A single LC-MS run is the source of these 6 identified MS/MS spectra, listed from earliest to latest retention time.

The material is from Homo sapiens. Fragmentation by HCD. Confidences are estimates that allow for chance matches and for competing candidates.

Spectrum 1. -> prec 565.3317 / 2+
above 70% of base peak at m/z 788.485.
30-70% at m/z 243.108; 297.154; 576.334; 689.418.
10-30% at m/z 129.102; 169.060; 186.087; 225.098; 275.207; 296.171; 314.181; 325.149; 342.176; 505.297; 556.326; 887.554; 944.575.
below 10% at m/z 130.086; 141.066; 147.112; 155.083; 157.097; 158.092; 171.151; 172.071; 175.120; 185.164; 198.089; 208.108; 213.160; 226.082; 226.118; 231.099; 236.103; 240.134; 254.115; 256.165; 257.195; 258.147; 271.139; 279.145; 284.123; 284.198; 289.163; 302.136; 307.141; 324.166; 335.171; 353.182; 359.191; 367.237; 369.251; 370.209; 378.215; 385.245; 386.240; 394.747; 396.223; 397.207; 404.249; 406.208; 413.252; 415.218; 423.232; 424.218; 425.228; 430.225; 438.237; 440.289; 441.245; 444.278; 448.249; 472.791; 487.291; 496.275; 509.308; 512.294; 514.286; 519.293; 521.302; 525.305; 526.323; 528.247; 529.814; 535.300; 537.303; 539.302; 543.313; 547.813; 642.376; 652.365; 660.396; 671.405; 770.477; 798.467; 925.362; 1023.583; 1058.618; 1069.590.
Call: ANGVVLATEKK [high]
Modified residues: none; Calculated monoisotopic mass: 1128.6503 Da; Mass error: -1.3 ppm
Ions assigned: y1 at 147.11; y2 at 275.21; y3 at 404.25; y4 at 505.30; y5 at 576.33; y6 at 689.42; y7 at 788.49; y7²⁺ at 394.75; y8 at 887.55; y8²⁺ at 444.28; y9 at 944.58; y9²⁺ at 472.79; y10 at 1058.62; y10²⁺ at 529.81; b2 at 186.09; b3 at 243.11; b4 at 342.18; b5 at 441.25; y1-H2O at 129.10; y1-NH3 at 130.09; y2-H2O at 257.20; y3-H2O at 386.24; y4-H2O at 487.29; y6-H2O at 671.41; y7-H2O at 770.48; y10-NH3²⁺ at 521.30; b2-NH3 at 169.06; b3-H2O at 225.10; b3-NH3 at 226.08; b4-H2O at 324.17; b4-NH3 at 325.15; b5-H2O at 423.23; b5-NH3 at 424.22; b6-NH3 at 537.30; a2 at 158.09; a4 at 314.18; a5 at 413.25; precursor-H2O²⁺ at 556.33; internal GV at 157.10; internal NG at 172.07; internal VL-CO at 185.16; internal VL at 213.16; internal TE at 231.10; internal EK-H2O at 240.13; internal GVV at 256.17; internal EK at 258.15; internal NGV at 271.14; internal ATE-H2O at 284.12; internal VLA at 284.20; internal ATE at 302.14; internal TEK at 359.19; internal GVVL at 369.25; internal NGVV at 370.21; internal VLAT at 385.25; internal LATE at 415.22; internal ATEK at 430.23

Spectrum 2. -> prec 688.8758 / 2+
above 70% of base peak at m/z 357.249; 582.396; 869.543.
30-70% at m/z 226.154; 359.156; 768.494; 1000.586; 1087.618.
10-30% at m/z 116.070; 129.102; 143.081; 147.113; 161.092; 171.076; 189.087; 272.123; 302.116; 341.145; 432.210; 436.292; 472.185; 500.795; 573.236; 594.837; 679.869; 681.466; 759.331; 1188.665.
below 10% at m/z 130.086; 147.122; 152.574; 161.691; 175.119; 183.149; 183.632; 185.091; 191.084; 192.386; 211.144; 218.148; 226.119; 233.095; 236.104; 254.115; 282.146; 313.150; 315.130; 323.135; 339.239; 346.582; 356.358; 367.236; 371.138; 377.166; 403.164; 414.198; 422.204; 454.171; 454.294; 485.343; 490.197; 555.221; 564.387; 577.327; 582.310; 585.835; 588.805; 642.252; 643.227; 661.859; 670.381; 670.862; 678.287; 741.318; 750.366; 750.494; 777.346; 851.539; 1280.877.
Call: STTSMTSVPKPLK [high]
Modified residues: none; Calculated monoisotopic mass: 1375.7381 Da; Mass error: -0.8 ppm
Ions assigned: y1 at 147.11; y3 at 357.25; y4 at 485.34; y5 at 582.40; y6 at 681.47; y7 at 768.49; y8 at 869.54; y9 at 1000.59; y9²⁺ at 500.80; y10 at 1087.62; y11 at 1188.67; y11²⁺ at 594.84; b2 at 189.09; b4 at 377.17; y1-H2O at 129.10; y1-NH3 at 130.09; y3-H2O at 339.24; y7-H2O at 750.49; y8-H2O at 851.54; y11-H2O²⁺ at 585.84; b2-H2O at 171.08; b3-H2O at 272.12; b4-H2O at 359.16; b5-H2O at 490.20; b8-H2O at 777.35; a2 at 161.09; precursor-H2O²⁺ at 679.87; internal PL-CO at 183.15; internal PL at 211.14; internal PK at 226.15; internal MT at 233.10; internal PKPL at 436.29

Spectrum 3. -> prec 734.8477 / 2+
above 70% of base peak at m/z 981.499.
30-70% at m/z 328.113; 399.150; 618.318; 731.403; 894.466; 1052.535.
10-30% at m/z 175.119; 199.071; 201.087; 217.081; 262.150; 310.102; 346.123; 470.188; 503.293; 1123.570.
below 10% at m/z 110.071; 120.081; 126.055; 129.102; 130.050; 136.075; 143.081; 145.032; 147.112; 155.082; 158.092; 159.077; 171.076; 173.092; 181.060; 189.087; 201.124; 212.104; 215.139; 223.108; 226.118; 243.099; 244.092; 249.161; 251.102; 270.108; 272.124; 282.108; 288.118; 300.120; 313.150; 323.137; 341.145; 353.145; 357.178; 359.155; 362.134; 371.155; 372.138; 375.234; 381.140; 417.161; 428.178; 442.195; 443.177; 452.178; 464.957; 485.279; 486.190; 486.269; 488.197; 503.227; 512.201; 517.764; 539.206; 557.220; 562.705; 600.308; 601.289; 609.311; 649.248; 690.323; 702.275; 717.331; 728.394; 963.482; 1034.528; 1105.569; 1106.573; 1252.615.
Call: ESEAASYLDQISR [high]
Modified residues: none; Calculated monoisotopic mass: 1467.6842 Da; Mass error: -2.2 ppm
Ions assigned: y1 at 175.12; y2 at 262.15; y3 at 375.23; y4 at 503.29; y5 at 618.32; y6 at 731.40; y7 at 894.47; y8 at 981.50; y9 at 1052.54; y10 at 1123.57; y11 at 1252.62; b2 at 217.08; b3 at 346.12; b4 at 417.16; b5 at 488.20; y1-NH3 at 158.09; y4-H2O at 485.28; y4-NH3 at 486.27; y5-H2O at 600.31; y5-NH3 at 601.29; y8-H2O at 963.48; y9-H2O at 1034.53; y9-H2O²⁺ at 517.76; y10-H2O at 1105.57; b2-H2O at 199.07; b3-H2O at 328.11; b4-H2O at 399.15; b5-H2O at 470.19; b6-H2O at 557.22; a2 at 189.09; internal AA at 143.08; internal AS at 159.08; internal EA-CO at 173.09; internal EA at 201.09; internal IS at 201.12; internal SY-CO at 223.11; internal DQ at 244.09; internal SY at 251.10; internal SEA-H2O at 270.11; internal EAA at 272.12; internal SEA at 288.12; internal LDQ at 357.18; internal SEAA at 359.16; immonium Y at 136.08; y10-H2O isotope at 1106.57

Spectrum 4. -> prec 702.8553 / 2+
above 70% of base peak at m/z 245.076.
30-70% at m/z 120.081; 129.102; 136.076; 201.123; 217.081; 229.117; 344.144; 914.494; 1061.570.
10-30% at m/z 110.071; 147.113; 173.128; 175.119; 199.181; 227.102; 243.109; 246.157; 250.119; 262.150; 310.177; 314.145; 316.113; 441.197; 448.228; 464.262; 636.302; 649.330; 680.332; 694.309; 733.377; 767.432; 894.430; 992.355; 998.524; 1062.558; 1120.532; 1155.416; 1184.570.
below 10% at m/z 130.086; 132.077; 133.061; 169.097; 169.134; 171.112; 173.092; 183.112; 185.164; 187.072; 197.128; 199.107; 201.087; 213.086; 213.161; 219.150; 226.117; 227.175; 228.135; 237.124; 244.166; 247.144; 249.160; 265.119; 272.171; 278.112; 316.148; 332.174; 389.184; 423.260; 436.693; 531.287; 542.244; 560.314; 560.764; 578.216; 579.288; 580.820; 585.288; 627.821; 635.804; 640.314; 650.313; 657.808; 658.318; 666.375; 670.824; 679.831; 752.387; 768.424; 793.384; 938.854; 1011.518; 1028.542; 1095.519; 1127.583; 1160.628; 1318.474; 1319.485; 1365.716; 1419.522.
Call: DEVFFSEKIYK [high]
Modified residues: none; Calculated monoisotopic mass: 1403.6973 Da; Mass error: -0.9 ppm
Ions assigned: y1 at 147.11; y2 at 310.18; y3 at 423.26; y6 at 767.43; y7 at 914.49; y8 at 1061.57; y8²⁺ at 531.29; y9 at 1160.63; y9²⁺ at 580.82; b2 at 245.08; b3 at 344.14; b9 at 1095.52; y1-H2O at 129.10; y1-NH3 at 130.09; a2 at 217.08; a3 at 316.15; immonium F at 120.08; immonium Y at 136.08

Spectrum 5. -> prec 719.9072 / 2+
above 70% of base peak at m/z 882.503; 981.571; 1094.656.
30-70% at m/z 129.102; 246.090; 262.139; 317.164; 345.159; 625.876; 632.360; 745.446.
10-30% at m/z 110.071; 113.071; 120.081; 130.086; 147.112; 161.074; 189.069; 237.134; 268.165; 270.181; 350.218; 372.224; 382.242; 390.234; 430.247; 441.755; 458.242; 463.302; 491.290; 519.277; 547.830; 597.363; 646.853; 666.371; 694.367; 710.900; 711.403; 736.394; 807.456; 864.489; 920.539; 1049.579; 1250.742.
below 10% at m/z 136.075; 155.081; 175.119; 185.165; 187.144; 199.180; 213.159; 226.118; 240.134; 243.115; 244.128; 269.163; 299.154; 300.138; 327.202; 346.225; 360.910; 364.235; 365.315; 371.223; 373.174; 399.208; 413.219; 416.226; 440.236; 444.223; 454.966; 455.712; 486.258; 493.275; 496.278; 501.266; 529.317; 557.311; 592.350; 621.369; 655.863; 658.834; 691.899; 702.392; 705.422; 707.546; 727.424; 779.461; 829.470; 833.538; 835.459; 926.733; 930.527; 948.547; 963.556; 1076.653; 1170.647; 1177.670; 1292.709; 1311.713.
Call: GMGVIVHIIEKDK [high]
Modified residues: none; Calculated monoisotopic mass: 1437.8014 Da; Mass error: -1.1 ppm
Ions assigned: y1 at 147.11; y2 at 262.14; y3 at 390.23; y4 at 519.28; y5 at 632.36; y6 at 745.45; y7 at 882.50; y7²⁺ at 441.76; y8 at 981.57; y8²⁺ at 491.29; y9 at 1094.66; y9²⁺ at 547.83; y10²⁺ at 597.36; y11 at 1250.74; y11²⁺ at 625.88; b2 at 189.07; b3 at 246.09; b4 at 345.16; b5 at 458.24; b6 at 557.31; b7 at 694.37; b8 at 807.46; b9 at 920.54; b10 at 1049.58; b11 at 1177.67; b12 at 1292.71; b12²⁺ at 646.85; y1-H2O at 129.10; y1-NH3 at 130.09; y2-H2O at 244.13; y3-H2O at 372.22; y4-H2O at 501.27; y7-H2O at 864.49; y8-H2O at 963.56; y9-H2O at 1076.65; b5-H2O at 440.24; a2 at 161.07; a4 at 317.16; a5 at 430.25; a6 at 529.32; a7 at 666.37; a8 at 779.46; precursor-H2O²⁺ at 710.90; internal VI-CO at 185.17; internal VI at 213.16; internal VH at 237.13; internal GVI at 270.18; internal IVH at 350.22; internal HII at 364.24; internal EKD at 373.17; internal IVHI at 463.30; internal IEKD at 486.26; internal HIIE at 493.28; immonium H at 110.07; precursor-H2O²⁺ isotope at 711.40

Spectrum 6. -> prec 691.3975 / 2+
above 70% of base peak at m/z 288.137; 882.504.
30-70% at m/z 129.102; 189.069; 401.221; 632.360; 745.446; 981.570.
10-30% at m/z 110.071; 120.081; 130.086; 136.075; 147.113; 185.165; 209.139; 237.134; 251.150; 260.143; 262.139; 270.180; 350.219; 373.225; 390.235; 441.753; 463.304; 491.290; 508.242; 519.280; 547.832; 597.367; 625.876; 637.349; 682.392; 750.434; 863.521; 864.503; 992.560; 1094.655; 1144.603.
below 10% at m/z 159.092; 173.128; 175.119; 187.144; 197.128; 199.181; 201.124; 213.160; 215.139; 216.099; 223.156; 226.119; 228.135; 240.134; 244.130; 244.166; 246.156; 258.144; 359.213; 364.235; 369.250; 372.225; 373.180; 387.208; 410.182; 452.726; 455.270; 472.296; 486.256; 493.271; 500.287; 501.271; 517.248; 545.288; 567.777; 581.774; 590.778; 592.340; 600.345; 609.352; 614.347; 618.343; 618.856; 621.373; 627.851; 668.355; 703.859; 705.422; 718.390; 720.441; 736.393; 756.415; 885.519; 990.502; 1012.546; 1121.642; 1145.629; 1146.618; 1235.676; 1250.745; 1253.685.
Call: MGVIVHIIEKDK [high]
Modified residues: none; Calculated monoisotopic mass: 1380.7799 Da; Mass error: +0.4 ppm
Ions assigned: y1 at 147.11; y2 at 262.14; y3 at 390.24; y4 at 519.28; y5 at 632.36; y6 at 745.45; y6²⁺ at 373.23; y7 at 882.50; y7²⁺ at 441.75; y8 at 981.57; y8²⁺ at 491.29; y9 at 1094.66; y9²⁺ at 547.83; y10²⁺ at 597.37; y11 at 1250.75; y11²⁺ at 625.88; b2 at 189.07; b3 at 288.14; b4 at 401.22; b5 at 500.29; b6 at 637.35; b7 at 750.43; b8 at 863.52; b9 at 992.56; b11 at 1235.68; b11²⁺ at 618.34; y1-H2O at 129.10; y1-NH3 at 130.09; y2-H2O at 244.13; y3-H2O at 372.23; y4-H2O at 501.27; y5-H2O at 614.35; a3 at 260.14; a5 at 472.30; a6 at 609.35; precursor-H2O²⁺ at 682.39; internal VI-CO at 185.17; internal VH-CO at 209.14; internal VI at 213.16; internal HI-CO at 223.16; internal VH at 237.13; internal EK-H2O at 240.13; internal HI at 251.15; internal EK at 258.14; internal GVI at 270.18; internal IVH at 350.22; internal HII at 364.24; internal GVIV at 369.25; internal IVHI at 463.30; internal IEKD at 486.26; immonium H at 110.07